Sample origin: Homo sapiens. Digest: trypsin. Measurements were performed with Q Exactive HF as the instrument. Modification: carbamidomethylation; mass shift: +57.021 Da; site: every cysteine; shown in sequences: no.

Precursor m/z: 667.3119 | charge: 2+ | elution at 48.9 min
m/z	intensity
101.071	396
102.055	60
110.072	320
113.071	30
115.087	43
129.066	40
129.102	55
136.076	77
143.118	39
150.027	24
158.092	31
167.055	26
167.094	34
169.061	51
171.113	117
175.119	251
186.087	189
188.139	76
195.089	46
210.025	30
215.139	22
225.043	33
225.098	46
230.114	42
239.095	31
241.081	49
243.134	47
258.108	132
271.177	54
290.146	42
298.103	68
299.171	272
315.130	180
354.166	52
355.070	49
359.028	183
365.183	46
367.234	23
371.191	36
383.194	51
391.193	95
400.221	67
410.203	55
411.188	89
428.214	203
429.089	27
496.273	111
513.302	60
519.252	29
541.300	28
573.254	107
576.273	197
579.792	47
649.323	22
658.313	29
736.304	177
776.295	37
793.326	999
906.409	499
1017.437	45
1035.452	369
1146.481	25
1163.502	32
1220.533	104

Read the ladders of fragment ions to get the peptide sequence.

At charge 2+, a precursor m/z of 667.3119 gives a neutral mass of 1332.609 Da.

y series, reading in from the C-terminus, initial value water plus a proton (19.018):
y1 175.119: +156.101 = R
y2 290.146: +115.027 = D
y3 391.193: +101.047 = T
y4 519.252: +128.059 = Q
y5 576.273: +57.021 = G
y6 736.304: +160.031 = C(+57.02)
y7 793.326: +57.022 = G
y8 906.409: +113.083 = L/I
y9 1035.452: +129.043 = E
y10 1163.502: +128.050 = Q
y11 1220.533: +57.031 = G
The whole peptide (MH+) lies 113.08 above the last y ion, matching L/I

b ladder (N-terminus first), start = proton (1.007):
b2 171.113: +170.106 = perhaps A + V, or G + L/I (order unknown)
b3 299.171: +128.058 = Q
b4 428.214: +129.043 = E
b5 541.300: +113.086 = L/I

Match: LGQELGCGQTDR, calculated mass 1332.609 Da. Telling L from I takes more than these masses.

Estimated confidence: very strong
Peaks accounted for:
  175.119 y1+
  290.146 y2+
  391.193 y3+
  519.252 y4+
  576.273 y5+
  736.304 y6+
  793.326 y7+
  906.409 y8+
  1035.452 y9+
  1163.502 y10+
  1220.533 y11+
  171.113 b2+
  299.171 b3+
  428.214 b4+
  541.300 b5+
  158.092 y1-NH3+
  776.295 y7-NH3+
  1017.437 y9-H2O+
  1146.481 y10-NH3+
  573.254 y10-H2O++
  410.203 b4-H2O+
  411.188 b4-NH3+
  143.118 a2+
  271.177 a3+
  400.221 a4+
  513.302 a5+
  658.313 parent-H2O++
  186.087 internal-GQ
  215.139 internal-EL-CO
  230.114 internal-QT
  243.134 internal-EL
  258.108 internal-QE
  315.130 internal-GQE
  371.191 internal-QEL
  101.071 imm(Q)
  102.055 imm(E)